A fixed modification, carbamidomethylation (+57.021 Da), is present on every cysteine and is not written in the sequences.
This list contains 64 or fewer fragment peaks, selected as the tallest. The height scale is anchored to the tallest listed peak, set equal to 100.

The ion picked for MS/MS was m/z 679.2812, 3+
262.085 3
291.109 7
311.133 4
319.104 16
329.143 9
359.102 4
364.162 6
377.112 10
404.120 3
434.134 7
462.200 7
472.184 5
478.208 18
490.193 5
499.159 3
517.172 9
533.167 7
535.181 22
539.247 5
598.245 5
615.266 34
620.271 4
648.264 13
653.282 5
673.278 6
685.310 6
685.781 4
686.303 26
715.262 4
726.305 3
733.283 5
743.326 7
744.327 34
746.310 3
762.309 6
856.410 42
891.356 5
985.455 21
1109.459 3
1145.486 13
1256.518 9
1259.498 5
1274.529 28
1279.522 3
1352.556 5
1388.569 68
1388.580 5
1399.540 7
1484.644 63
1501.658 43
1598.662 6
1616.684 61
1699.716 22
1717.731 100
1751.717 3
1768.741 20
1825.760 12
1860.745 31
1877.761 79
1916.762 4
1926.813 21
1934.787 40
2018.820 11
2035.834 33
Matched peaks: y3 +CGK 364.162, y4 +N 478.208, y5 +H 615.266, y6 +A 686.303, y7 +G 743.326, y8 +I 856.410, y9 +E 985.455, y10 +C 1145.486, y11 +E 1274.529, y12 +N 1388.569, y13 +I 1501.658, y14 +D 1616.684, y15 +T 1717.731, y16 +C 1877.761, y17 +G 1934.787, b3 +TGC 319.104, b5 +TD 535.181, b6 +I 648.264, b7 +N 762.309, b8 +E 891.356, y5-NH3 598.245, y7-NH3 726.305, y11-H2O 1256.518, y12-H2O 2+ 685.781, y13-NH3 1484.644, y14-H2O 1598.662, y15-H2O 1699.716, y16-NH3 1860.745, y17-H2O 1916.762, b5-H2O 517.172, a3 291.109, a6 620.271, precursor-H2O 3+ 673.278, precursor 2035.834, internal CT 262.085, internal CTD-H2O 359.102, internal CTD 377.112, internal NEC 404.120, internal GCTD 434.134, internal CTDI 490.193, internal NECE 533.167
Proposed sequence: TGCTDINECEIGAHNCGK (confidence 0.99)
Chemical formula: C78H126N26O32S3 | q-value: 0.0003 | Protein: Fibrillin-1 (FBN1, P35555) | Protein's organism: Homo sapiens | Precursor neutral mass: 2034.822 Da

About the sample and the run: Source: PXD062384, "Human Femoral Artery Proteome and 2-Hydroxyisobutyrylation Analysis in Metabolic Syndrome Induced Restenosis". Derived from Homo sapiens. The digestion used trypsin. Recorded on timsTOF Pro. Processing: isotope clusters collapsed and converted to charge 1; other peaks left as measured.